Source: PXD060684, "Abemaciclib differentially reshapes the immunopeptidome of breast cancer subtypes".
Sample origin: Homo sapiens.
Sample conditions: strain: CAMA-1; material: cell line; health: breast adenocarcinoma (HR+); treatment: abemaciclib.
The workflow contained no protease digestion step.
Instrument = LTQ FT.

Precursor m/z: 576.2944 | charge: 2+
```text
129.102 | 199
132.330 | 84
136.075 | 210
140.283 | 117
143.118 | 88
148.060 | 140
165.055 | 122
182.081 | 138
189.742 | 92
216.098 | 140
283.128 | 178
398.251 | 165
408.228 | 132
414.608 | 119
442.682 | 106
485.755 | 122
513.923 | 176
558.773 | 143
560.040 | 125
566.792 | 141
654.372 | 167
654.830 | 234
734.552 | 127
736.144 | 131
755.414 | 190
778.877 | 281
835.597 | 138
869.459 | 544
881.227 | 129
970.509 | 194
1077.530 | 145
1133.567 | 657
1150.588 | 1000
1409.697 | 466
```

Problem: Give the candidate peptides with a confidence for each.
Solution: RIQQQTNTY
ID confidence: very strong

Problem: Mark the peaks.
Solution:
182.08  y1
283.13  y2
398.25  b3
654.37  b5
755.41  b6
869.46  b7
970.51  b8
485.76  b8^2+
136.08  Imm-Y

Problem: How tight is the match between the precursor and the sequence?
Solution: Using the theoretical m/z of 576.2938, one obtains an error of +1.0 ppm.

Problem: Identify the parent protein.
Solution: RNA-binding protein MEX3A (MEX3A, A1L020), residues 248 to 256.

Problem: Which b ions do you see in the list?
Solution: b3, b5, b6, b7 and b8.

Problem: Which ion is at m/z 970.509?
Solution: It is b8 at m/z 970.509: the first 8 residues (RIQQQTNT), charge 1+.